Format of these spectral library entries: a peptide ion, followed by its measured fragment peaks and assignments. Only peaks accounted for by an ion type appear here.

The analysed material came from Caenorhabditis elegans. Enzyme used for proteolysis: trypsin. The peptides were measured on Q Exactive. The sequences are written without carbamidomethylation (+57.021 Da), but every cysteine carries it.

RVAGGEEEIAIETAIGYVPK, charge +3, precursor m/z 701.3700
(828.384 100) = b8
(1012.506 73) = b10
(244.166 62) = y2
(941.468 38) = b9
(563.315 35) = y5
(848.490 29) = y8
(977.535 28) = y9
(506.758 25) = b10++
(676.404 22) = y6
(699.341 18) = b7
(471.241 18) = b9++
(343.235 17) = y3
(747.442 16) = y7
(414.696 15) = b8++
(243.134 14) = int EI
(1090.606 13) = y10
(185.129 12) = int IA
(157.133 12) = int IA-CO
(570.303 10) = b6
(1161.649 10) = y11
(147.112 10) = y1
(984.512 6) = a10
(704.861 5) = b14-H2O++
(669.335 4) = b13-H2O++
(627.810 4) = b12++
Match probability: 90%

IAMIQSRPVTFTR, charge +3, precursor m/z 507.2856
(668.363 100) = y11++
(703.882 96) = y12++
(602.843 39) = y10++
(546.301 37) = y9++
(185.128 29) = b2
(157.134 29) = a2
(720.402 13) = y6
(175.119 11) = y1
(482.272 9) = y8++
(120.081 8) = imm F
(316.168 5) = b3
(946.510 4) = y8-NH3
(1074.576 4) = y9-NH3
(537.790 4) = y9-NH3++
(203.085 4) = int AM
(524.283 3) = y4
(659.352 3) = y11-H2O++
(259.140 3) = y2-NH3
(242.149 3) = int IQ
(694.875 2) = y12-H2O++
(423.232 1) = y3
Match probability: 99%

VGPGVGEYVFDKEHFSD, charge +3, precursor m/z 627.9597
(1024.434 100) = y8
(136.076 81) = imm Y
(736.820 69) = y12++
(283.176 67) = a4
(815.366 66) = y14++ M+1
(603.276 60) = int PGVGEY
(814.866 59) = y14++
(877.366 47) = y7
(350.135 45) = y3-H2O
(221.076 37) = y2
(311.172 37) = b4
(203.066 37) = y2-H2O
(1123.506 35) = y9
(440.214 35) = int PGVGE
(762.339 32) = y6
(212.103 28) = int GPG
(505.202 27) = y4
(254.149 24) = b3
(512.720 21) = y8++
(368.145 21) = y3
(1105.493 20) = y9-H2O
(1286.576 20) = y10
(1473.640 16) = y12 M+1
(553.251 16) = y9-H2O++
(1472.634 15) = y12
(1006.429 5) = y8-H2O
Match probability: 99%

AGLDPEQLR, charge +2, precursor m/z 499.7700
(86.097 100) = imm L/I
(642.358 38) = y5
(321.683 22) = y5++
(175.118 13) = y1
(242.149 9) = b3
(229.117 5) = int LD
(757.382 4) = y6
(357.176 4) = b4
(288.202 3) = y2
Match probability: 99%